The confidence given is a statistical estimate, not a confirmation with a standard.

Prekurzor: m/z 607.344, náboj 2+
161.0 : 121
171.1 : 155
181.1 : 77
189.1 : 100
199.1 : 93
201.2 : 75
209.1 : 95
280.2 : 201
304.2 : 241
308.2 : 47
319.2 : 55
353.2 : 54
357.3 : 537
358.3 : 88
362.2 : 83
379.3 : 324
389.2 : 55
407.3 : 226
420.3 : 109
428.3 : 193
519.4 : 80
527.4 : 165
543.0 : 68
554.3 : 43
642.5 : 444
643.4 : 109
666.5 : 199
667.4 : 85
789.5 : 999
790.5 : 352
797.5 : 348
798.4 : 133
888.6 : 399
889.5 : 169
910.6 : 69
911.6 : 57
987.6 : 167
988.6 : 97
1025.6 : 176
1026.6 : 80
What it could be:
1) EPVVFDVAPLK (tentative)
2) EPVVFDVAPIK (tentative)
Precursor neutral mass: 1212.673 Da
What each peak is for the leading candidate: a2 = 199.1; b2-H2O = 209.1; b3-H2O = 308.2; y3 = 357.3; y3 iso1 = 358.3; b4-H2O = 407.3; y4 = 428.3; y5 = 527.4; y10 2+ = 543.0; b5-H2O = 554.3; y6 = 642.5; y6 iso1 = 643.4; y7 = 789.5; y7 iso1 = 790.5; y8 = 888.6; y8 iso1 = 889.5; y9 = 987.6; y9 iso1 = 988.6

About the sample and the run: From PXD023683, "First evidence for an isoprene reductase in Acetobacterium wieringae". Sample conditions: organism: enrichment culture (Acetobacterium wieringae and Comamonas sp.); material: cells; medium: H2/bicarbonate minimal medium; treatment: no isoprene; time: 10 days. Digestion enzyme: trypsin. Fragmentation by HCD; spectra measured on Orbitrap Fusion Lumos. Fragment m/z values are accurate only to about 0.5.